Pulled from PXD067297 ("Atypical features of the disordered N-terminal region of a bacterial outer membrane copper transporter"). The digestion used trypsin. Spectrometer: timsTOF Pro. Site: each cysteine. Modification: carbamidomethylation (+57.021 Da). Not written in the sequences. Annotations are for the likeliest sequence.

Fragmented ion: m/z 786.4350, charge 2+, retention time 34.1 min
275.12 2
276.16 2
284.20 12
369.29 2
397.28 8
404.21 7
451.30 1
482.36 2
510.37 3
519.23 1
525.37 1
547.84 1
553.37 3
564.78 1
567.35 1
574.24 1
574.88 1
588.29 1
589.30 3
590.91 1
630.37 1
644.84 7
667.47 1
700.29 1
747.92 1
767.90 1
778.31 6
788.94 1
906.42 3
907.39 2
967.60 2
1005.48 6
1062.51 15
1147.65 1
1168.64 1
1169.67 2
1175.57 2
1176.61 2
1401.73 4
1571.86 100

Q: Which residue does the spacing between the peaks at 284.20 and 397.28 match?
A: Between the peaks lies a gap of 113.08, matching leucine or isoleucine (L/I), for which the residue mass is 113.08.

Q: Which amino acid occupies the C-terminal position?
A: Lysine, written K.

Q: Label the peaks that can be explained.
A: 276.16 -> y(2) +EK; 404.21 -> y(4) +AG; 778.31 -> y(8); 906.42 -> y(9) +K; 1005.48 -> y(10) +V; 1062.51 -> y(11) +G; 1175.57 -> y(12) +I; 588.29 -> y(12)++; 644.84 -> y(13)++ +I; 1401.73 -> y(14) +L; 284.20 -> b(3) +GLL; 397.28 -> b(4) +I; 510.37 -> b(5) +I; 1168.64 -> b(12); 369.29 -> a(4); 1571.86 -> p

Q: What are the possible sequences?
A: GLLIIGVKGDSDAGEK
Chance of being right: 0.99

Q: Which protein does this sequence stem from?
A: DegP/HtrA-family serine protease (CCNA_02846, A0A0H3CA51), residues 459 to 474.

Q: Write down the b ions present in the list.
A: b3, b4, b5 and b12.

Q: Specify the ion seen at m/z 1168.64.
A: The signal at m/z 1168.64 corresponds to b(12), namely the first 12 residues (GLLIIGVKGDSD), charge 1+.

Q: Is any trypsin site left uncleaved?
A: The count is 1, after K8.